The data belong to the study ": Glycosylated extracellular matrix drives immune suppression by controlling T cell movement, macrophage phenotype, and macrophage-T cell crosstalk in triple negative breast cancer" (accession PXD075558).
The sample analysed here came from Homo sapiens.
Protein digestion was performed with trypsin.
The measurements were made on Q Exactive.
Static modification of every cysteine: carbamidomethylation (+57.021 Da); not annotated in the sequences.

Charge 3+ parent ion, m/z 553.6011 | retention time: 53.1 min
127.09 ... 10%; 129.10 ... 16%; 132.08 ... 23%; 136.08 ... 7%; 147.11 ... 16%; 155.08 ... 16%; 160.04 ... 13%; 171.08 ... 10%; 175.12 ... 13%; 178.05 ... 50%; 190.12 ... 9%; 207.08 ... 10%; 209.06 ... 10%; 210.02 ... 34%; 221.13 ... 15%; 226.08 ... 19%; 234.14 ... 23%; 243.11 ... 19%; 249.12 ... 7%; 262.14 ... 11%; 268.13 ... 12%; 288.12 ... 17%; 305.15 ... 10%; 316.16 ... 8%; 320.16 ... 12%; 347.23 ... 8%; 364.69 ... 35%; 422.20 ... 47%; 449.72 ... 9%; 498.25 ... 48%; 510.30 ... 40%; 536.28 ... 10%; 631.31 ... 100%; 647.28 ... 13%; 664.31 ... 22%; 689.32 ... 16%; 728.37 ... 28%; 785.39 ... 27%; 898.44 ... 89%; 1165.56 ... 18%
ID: NQPGPP(ox)GPP(ox)GPP(ox)GSAGAR (0.30); NQP(ox)GPPGPP(ox)GPP(ox)GSAGAR (0.10)
Ion assignments, assuming the first:
mz,ion
175.12,y1
631.31,y7
316.16,y7^2
728.37,y8
364.69,y8^2
785.39,y9
898.44,y10
449.72,y10^2
498.25,y11^2
1165.56,y13
243.11,b2
664.31,b7
226.08,b2-17
647.28,b7-17
127.09,int. PG-28
155.08,int. PG
171.08,int. P(ox)G
268.13,int. GPP(ox)
422.20,int. PGPP(ox)G